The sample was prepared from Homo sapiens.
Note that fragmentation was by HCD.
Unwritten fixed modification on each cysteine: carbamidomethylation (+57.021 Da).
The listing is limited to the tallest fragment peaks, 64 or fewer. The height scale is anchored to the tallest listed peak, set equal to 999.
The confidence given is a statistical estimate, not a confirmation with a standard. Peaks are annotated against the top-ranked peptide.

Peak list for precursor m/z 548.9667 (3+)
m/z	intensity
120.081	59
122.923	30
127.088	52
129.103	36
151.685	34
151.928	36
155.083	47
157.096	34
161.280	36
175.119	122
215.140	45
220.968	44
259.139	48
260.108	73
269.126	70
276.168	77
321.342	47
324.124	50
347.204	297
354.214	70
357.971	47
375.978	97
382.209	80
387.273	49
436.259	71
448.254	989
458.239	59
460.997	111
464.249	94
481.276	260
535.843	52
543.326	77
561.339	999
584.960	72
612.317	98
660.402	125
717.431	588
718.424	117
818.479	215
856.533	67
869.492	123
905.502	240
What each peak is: 127.09 is a2, 129.10 is internal-GV-CO, 155.08 is b2, 157.10 is internal-GV, 175.12 is y1, 215.14 is internal-LT, 259.14 is y2-NH3, 260.11 is internal-MQ, 269.13 is b3, 276.17 is y2, 347.20 is y3, 354.21 is a4, 382.21 is b4, 448.25 is y4, 464.25 is b5-NH3, 481.28 is b5, 543.33 is y5-H2O, 561.34 is y5, 612.32 is b6, 660.40 is y6, 717.43 is y7, 818.48 is y8, 905.50 is y9
First choice: GPNLVMQSTGVLTATR
Certainty: near certain
Modified residues: none; Chemical formula: C69H121N21O23S; Mass error: +7.2 ppm; Share of listed intensity explained: 80%; Backbone bonds with an ion: 14 of 15; Neutral mass: 1643.878 Da; Order taken from the database: G1-P2